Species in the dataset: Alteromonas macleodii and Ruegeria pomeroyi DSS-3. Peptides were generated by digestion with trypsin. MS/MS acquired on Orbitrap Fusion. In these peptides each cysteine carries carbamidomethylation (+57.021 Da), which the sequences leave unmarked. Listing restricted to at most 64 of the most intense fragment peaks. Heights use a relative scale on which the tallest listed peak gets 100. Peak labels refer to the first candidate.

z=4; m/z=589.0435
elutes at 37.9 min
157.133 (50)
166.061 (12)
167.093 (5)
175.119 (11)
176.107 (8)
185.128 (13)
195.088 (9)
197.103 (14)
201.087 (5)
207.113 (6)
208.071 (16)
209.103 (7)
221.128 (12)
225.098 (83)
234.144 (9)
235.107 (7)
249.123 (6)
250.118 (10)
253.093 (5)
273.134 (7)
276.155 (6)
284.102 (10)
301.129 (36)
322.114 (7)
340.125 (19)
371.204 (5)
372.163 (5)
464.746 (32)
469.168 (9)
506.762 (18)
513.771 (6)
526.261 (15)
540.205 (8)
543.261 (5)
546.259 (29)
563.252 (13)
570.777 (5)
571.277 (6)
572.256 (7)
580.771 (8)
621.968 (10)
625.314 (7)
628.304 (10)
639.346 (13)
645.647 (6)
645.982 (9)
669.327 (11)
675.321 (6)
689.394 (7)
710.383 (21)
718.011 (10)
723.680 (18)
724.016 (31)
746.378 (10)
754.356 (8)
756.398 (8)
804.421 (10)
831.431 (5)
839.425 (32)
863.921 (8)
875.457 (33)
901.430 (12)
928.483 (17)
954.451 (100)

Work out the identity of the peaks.
234.144 = y2 +SK; 371.204 = y3 +H; 167.093 = y4+++ +Q; 628.304 = y5 +E; 756.398 = y6 +K; 513.771 = y9++ +AAQ; 863.921 = y16++; 621.968 = y17+++ +H; 645.647 = y18+++ +A; 669.327 = y19+++ +A; 723.680 = y20+++ +Y; 185.128 = b2 +AL; 157.133 = a2; 645.982 = y18+++ isotope; 724.016 = y20+++ isotope

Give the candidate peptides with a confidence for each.
#1 ALYAAHGDKAEAEAAQKEQHSK (0.99)
Looks chimeric with: SHDEALTYSR/2 at m/z 589.77, with 175.119 = y1; 225.098 = b2; 340.125 = b3; 469.168 = b4; 526.261 = y4; 540.205 = b5; 639.346 = y5; 710.383 = y6; 839.425 = y7; 954.451 = y8